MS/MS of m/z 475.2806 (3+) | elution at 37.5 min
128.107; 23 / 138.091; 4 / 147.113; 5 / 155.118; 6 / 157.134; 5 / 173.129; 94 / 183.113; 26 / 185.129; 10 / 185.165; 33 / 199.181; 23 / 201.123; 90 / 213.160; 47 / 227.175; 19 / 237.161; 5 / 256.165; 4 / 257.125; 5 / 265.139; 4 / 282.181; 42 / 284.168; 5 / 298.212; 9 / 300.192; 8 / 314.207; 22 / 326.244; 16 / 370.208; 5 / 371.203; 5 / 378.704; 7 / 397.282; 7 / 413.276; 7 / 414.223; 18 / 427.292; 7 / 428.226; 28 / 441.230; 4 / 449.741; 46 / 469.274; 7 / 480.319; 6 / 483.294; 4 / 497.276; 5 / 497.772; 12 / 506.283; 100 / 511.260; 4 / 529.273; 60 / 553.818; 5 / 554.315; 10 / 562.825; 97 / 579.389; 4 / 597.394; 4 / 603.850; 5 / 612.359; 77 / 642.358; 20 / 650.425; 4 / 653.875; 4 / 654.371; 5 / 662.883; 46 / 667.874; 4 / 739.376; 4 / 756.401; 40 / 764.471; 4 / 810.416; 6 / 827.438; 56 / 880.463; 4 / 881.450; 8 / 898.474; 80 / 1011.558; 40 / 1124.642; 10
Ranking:
  VTVLLAANLTGSHK (0.99)
Formula: C63H110N18O19; Theoretical neutral mass: 1422.8195 Da; Precursor error: +0.4 ppm; Matched intensity: 96%; Bond coverage: 13 of 13; Order not fixed by the main ion series: none
Ion assignments: 147.113 y1+, 157.134 internal LA-CO, 173.129 a2+, 183.113 b2-H2O+, 185.129 internal LA, 185.165 internal VL-CO, 199.181 internal LL-CO, 201.123 b2+, 213.160 internal VL, 227.175 internal LL, 256.165 internal LAA, 257.125 internal AAN, 265.139 y5++, 282.181 b3-H2O+, 284.168 y2+, 298.212 internal LLA, 300.192 b3+, 314.207 internal TVL, 326.244 internal VLL, 370.208 internal LAAN, 371.203 y3+, 378.704 y7++, 397.282 internal VLLA, 413.276 b4+, 414.223 y8++, 427.292 internal TVLL, 428.226 y4+, 441.230 y9-NH3++, 449.741 y9++, 469.274 precursor-H2O+++, 497.276 y10-H2O++, 497.772 y10-NH3++, 506.283 y10++, 511.260 y5-H2O+, 529.273 y5+, 553.818 y11-H2O++, 554.315 y11-NH3++, 562.825 y11++, 579.389 b6-H2O+, 597.394 b6+, 603.850 y12-NH3++, 612.359 y12++, 642.358 y6+, 650.425 b7-H2O+, 653.875 y13-H2O++, 654.371 y13-NH3++, 662.883 y13++, 739.376 y7-NH3+, 756.401 y7+, 764.471 b8-H2O+, 810.416 y8-NH3+, 827.438 y8+, 880.463 y9-H2O+, 881.450 y9-NH3+, 898.474 y9+, 1011.558 y10+, 1124.642 y11+

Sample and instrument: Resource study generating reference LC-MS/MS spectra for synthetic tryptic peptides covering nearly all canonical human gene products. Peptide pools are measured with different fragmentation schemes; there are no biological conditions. The sample: run type: standard. Fragmentation method: HCD. The sample consists of synthetic peptides.